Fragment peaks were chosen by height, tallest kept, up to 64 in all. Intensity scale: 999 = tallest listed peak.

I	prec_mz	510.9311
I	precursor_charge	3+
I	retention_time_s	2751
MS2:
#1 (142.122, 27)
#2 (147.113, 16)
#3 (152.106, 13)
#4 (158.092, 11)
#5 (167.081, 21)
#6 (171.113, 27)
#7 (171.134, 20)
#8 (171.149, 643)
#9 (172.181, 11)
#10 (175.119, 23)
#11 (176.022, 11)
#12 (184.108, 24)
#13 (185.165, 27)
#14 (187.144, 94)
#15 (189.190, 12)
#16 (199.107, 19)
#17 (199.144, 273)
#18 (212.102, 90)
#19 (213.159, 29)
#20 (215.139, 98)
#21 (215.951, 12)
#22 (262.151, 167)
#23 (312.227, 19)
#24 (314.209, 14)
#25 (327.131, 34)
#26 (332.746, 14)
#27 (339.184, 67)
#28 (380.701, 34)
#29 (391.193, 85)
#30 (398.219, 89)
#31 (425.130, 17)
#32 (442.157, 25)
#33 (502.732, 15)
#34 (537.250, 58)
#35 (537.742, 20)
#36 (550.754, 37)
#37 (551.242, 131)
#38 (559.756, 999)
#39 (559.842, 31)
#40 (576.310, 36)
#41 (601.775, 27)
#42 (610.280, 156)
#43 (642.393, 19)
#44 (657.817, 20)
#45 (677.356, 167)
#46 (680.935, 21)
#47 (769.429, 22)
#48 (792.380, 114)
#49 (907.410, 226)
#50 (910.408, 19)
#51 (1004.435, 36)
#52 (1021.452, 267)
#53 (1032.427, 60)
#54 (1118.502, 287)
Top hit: VVLTPNDDTK(+57.02)ESR
Probability correct: 0.90
Modifications: carbamidomethylation on K10
Elemental formula: C63H107N19O25
Precursor mass error: +1.9 ppm
Bond coverage: 11 of 12
From protein: Large ribosomal subunit protein uL6 (rplF, Q6MJ27)
Residues: 51-63
Identified fragments: y9++ 559.756; a2+ 171.149; y9+ 1118.502; b2+ 199.144; y8+ 1021.452; y7+ 907.410; y5+ 677.356; y2+ 262.151; y10++ 610.280; y9-NH3++ 551.242; y6+ 792.380; int(LT) 215.139; int(LT-CO) 187.144; int(PN) 212.102; y3+ 391.193; y5++ 339.184; y9-H2O++ 550.754; y8-NH3+ 1004.435; y4+ 576.310; int(PND) 327.131; int(VL) 213.159; int(VL-CO) 185.165; int(TP-CO) 171.113; int(PNDD) 442.157; int(PN-CO) 184.108; y1+ 175.119; y11-H2O++ 657.817; int(TP) 199.107; b3+ 312.227; int(VLT) 314.209; y1-NH3+ 158.092

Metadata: Sample conditions: organism: Bdellovibrio bacteriovorus; material: cells; extract: whole cell extract; method: Q Exactive, HCD, 120 min gradient. The protein sample was treated with trypsin for digestion. Precursors were fragmented using HCD.